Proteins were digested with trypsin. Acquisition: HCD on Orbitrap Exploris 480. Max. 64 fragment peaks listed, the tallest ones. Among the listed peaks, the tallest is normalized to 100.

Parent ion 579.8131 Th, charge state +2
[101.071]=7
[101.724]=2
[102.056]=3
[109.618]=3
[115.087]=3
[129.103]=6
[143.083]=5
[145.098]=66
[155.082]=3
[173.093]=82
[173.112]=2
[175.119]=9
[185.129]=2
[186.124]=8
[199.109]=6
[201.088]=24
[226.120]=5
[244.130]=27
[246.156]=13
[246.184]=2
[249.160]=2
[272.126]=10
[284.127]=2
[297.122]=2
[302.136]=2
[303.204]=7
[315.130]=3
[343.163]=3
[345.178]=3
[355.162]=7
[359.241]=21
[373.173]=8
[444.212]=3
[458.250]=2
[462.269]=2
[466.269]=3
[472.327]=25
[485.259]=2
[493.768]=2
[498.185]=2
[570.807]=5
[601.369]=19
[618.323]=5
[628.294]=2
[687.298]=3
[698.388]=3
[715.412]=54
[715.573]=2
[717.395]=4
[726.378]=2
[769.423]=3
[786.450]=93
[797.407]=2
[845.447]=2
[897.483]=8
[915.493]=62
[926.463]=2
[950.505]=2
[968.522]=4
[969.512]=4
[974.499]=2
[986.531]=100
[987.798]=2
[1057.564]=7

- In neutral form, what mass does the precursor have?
  Using (m/z − 1.00728) × 2, the mass is 1157.612 Da.

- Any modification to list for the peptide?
  None to report.

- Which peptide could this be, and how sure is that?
  TAAEANEIIAR 0.99

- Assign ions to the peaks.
  y1+ at 175.119, y2+ at 246.156, y3+ at 359.241, y4+ at 472.327, y5+ at 601.369, y6+ at 715.412, y7+ at 786.450, y8+ at 915.493, y8++ at 458.250, y9+ at 986.531, y9++ at 493.768, y10+ at 1057.564, b2+ at 173.093, b3+ at 244.130, b4+ at 373.173, b5+ at 444.212, b7+ at 687.298, y6-NH3+ at 698.388, y7-NH3+ at 769.423, y8-H2O+ at 897.483, y9-H2O+ at 968.522, y9-NH3+ at 969.512, y9-NH3++ at 485.259, b2-H2O+ at 155.082, b3-H2O+ at 226.120, b4-H2O+ at 355.162, a2+ at 145.098, a4+ at 345.178, p-H2O++ at 570.807, internal AA-CO at 115.087, internal AA at 143.083, internal IA at 185.129, internal AE at 201.088, internal AAE at 272.126, internal EAN-H2O at 297.122, internal EAN at 315.130, internal AAEA at 343.163, E immonium at 102.056

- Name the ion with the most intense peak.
  Peak at m/z 986.531, assigned y9+: the last 9 residues (AEANEIIAR), charge 1+.

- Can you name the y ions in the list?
  y1, y2, y3, y4, y5, y6, y7, y8, y9 and y10.

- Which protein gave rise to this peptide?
  Iron-sulfur cluster-binding protein (DVU_3033, Q726S3, Nitratidesulfovibrio vulgaris), residues 88 to 98.

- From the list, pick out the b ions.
  b2, b3, b4, b5 and b7.